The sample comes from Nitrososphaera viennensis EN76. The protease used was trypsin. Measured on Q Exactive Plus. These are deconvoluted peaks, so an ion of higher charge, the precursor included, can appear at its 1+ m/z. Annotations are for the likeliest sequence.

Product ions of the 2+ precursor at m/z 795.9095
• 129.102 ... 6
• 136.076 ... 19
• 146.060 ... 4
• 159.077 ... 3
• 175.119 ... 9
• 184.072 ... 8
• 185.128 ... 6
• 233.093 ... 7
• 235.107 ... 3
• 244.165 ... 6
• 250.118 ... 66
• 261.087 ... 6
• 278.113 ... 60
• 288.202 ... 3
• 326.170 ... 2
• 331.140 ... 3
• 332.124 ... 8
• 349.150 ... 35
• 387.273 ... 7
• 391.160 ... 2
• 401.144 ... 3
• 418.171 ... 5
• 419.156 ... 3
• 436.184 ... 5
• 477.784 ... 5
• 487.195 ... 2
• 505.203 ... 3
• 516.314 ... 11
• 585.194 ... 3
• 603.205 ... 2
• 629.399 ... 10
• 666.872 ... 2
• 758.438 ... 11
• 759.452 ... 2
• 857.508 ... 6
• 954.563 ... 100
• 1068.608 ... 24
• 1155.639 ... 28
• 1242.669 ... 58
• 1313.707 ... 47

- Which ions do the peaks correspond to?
  175.119 = y1, 288.202 = y2, 387.273 = y3, 516.314 = y4, 629.399 = y5, 758.438 = y6, 857.508 = y7, 954.563 = y8, 477.784 = y8++, 1068.608 = y9, 1155.639 = y10, 1242.669 = y11, 1313.707 = y12, 278.113 = b2, 349.150 = b3, 436.184 = b4, 261.087 = b2-NH3, 331.140 = b3-H2O, 332.124 = b3-NH3, 418.171 = b4-H2O, 419.156 = b4-NH3, 505.203 = b5-H2O, 250.118 = a2, 159.077 = int(AS), 235.107 = int(YA), 326.170 = int(PVE), 136.076 = immonium Y

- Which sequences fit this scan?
  NYASSNPVEIEVLR
Conf.: high, 99%
Other possibilities: nothing close

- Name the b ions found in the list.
  b2, b3 and b4.

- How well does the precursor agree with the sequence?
  Computed m/z 795.9097, giving -0.3 ppm error.

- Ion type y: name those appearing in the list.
  y1, y2, y3, y4, y5, y6, y7, y8, y9, y10, y11 and y12.

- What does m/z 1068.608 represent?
  The m/z 1068.608 peak is y9, meaning the last 9 residues (NPVEIEVLR), charge 1+.